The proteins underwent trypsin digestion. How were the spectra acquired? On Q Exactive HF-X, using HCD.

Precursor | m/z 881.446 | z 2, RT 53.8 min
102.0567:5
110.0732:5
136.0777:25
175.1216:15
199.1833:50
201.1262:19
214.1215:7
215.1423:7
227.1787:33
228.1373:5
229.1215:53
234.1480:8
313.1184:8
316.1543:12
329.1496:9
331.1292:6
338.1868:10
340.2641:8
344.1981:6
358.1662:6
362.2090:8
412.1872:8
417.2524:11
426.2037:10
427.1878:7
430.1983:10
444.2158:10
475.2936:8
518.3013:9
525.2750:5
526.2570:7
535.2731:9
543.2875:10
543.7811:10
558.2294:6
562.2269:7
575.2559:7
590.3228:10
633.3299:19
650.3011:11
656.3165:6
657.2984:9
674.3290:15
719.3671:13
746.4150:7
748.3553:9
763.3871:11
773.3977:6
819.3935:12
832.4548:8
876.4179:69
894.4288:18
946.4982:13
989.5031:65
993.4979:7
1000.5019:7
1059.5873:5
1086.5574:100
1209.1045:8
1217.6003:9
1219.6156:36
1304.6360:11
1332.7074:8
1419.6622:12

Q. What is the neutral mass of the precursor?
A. 1760.877 Da. Working: subtract the proton mass 1.00728 from the m/z, then multiply by 2.

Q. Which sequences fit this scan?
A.
  VNDTLMVIGADTDIER, very likely

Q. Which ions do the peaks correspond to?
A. imm E (102.0567), y_1 (175.1216), b_2 (214.1215), internal-NDT-H2O (313.1184), b_3 (329.1496), internal-NDT (331.1292), internal-DIE (358.1662), b_4-H2O (412.1872), y_3 (417.2524), b_4 (430.1983), internal-NDTL (444.2158), b_5-H2O (525.2750), b_5-NH3 (526.2570), b_5 (543.2875), y_5 (633.3299), b_6-H2O (656.3165), b_6-NH3 (657.2984), b_6 (674.3290), y_6 (748.3553), b_7 (773.3977), y_7 (819.3935), y_8 (876.4179), y_9 (989.5031), y_11 (1219.6156), y_12 (1332.7074)
Probable co-eluting peptide: IILATTEHTLDSC[Carbamidomethyl]ELNLEDIQSK (3+), giving b_2 (227.1787), y_2 (234.1480), b_3 (340.2641), y_3 (362.2090), y_4 (475.2936), y_5 (590.3228), y_6 (719.3671), y_7 (832.4548), y_8 (946.4982), y_9 (1059.5873)